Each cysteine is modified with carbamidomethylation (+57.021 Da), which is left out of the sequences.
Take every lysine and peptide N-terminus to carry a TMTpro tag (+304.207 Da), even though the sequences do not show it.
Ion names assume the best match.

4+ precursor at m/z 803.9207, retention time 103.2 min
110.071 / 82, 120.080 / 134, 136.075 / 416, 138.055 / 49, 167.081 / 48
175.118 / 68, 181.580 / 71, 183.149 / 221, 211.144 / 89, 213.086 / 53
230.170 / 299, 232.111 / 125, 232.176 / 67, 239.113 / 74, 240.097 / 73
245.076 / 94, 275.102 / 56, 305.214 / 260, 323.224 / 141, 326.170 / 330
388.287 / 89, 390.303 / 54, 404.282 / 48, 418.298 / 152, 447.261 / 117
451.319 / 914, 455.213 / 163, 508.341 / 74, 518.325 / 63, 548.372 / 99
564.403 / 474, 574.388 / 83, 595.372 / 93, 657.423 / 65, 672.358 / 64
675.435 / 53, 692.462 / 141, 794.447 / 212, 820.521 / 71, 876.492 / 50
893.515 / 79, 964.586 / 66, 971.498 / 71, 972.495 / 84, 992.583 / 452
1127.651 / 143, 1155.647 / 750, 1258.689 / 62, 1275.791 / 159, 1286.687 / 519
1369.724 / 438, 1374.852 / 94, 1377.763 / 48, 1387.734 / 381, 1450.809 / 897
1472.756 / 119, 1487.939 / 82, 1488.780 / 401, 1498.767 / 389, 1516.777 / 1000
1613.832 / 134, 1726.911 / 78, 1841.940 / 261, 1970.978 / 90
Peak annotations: y1 +K 451.32 | y2 +L 564.40 | y3 +Q 692.46 | y4 +Q 820.52 | b4 794.45 | b5 +V 893.52 | b5 2+ 447.26 | b6 +V 992.58 | b7 +Y 1155.65 | b8 +M 1286.69 | b9 +T 1387.73 | b10 +E 1516.78 | b11 +P 1613.83 | b12 +I 1726.91 | b13 +D 1841.94 | b14 +E 1970.98 | y3-NH3 675.44 | b5-NH3 876.49 | b9-H2O 1369.72 | b10-H2O 1498.77 | a6 964.59 | a7 1127.65 | a8 1258.69 | a10 1488.78 | int. PI-CO 183.15 | int. PI 211.14 | int. DE 245.08 | int. PID 326.17 | int. EPID 455.21 | immonium F 120.08 | immonium Y 136.08 | intact tag 305.21
Interpretation: RGFEVVYMTEPIDEYCVQQLK (99%)
Modifications: only the fixed ones
Calculated monoisotopic mass: 3211.6543 Da
Error: -0.2 ppm
Share of listed intensity explained: 71%
Bonds covered: 15 of 20
Protein: Heat shock protein HSP 90-beta (Hsp90ab1, P11499)
Taxon: Mus musculus
Order not fixed by the main ion series: R1-E4, Y15-V17

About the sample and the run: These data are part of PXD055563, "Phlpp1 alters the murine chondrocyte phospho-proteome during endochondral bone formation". The biological material was derived from Mus musculus. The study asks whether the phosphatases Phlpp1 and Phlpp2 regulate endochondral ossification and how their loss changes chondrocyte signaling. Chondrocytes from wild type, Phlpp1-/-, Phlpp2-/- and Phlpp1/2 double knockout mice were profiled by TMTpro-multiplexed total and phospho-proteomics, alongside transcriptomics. Conditions of this sample: material: chondrocytes; extract: total protein (unenriched); fraction: 04. Protease: trypsin. Spectra were acquired on Orbitrap Fusion Lumos.